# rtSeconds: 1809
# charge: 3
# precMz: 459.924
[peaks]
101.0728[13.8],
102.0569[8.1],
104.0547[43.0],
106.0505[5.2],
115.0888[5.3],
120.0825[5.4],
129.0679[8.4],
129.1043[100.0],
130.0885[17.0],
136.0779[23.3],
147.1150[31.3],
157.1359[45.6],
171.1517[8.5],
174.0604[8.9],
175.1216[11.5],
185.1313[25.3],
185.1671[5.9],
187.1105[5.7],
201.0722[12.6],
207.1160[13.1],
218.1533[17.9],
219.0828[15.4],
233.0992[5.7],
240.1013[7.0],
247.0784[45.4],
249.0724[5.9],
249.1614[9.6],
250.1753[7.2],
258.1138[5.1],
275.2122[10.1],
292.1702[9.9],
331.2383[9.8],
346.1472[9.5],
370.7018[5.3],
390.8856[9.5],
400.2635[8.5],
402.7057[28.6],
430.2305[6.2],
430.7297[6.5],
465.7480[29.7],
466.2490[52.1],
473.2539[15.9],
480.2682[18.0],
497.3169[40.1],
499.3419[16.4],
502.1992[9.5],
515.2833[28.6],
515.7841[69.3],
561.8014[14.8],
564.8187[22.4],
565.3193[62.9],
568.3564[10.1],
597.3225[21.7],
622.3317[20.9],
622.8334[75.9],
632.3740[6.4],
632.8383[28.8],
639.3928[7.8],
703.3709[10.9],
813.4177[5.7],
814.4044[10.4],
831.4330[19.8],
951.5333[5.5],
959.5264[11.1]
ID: LAAYKQEQDIAK
Conf.: firm
Also possible: nothing close
Modifications: none | Chemical formula: C61H100N16O20 | Calculated mass: 1376.7300 Da | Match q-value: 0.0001 | Precursor neutral mass: 1376.750 Da
Assignments: 101.0728 = imm Q | 102.0569 = imm E | 129.1043 = y(1)-H2O+ | 130.0885 = y(1)-NH3+ | 136.0779 = imm Y | 147.1150 = y(1)+ | 157.1359 = a(2)+ | 185.1313 = b(2)+ | 218.1533 = y(2)+ | 331.2383 = y(3)+ | 480.2682 = y(8)++ | 561.8014 = y(9)++ | 597.3225 = y(10)++ | 632.8383 = y(11)++ | 703.3709 = y(6)+ | 813.4177 = y(7)-H2O+ | 814.4044 = y(7)-NH3+ | 831.4330 = y(7)+ | 959.5264 = y(8)+

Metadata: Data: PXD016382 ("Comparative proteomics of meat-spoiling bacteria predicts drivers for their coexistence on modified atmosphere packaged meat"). Recorded for this sample: material: bacterial cells; medium: meat simulation medium; time: exponential growth phase. Proteolysis: trypsin. Which instrument and fragmentation? Q Exactive HF-X and HCD.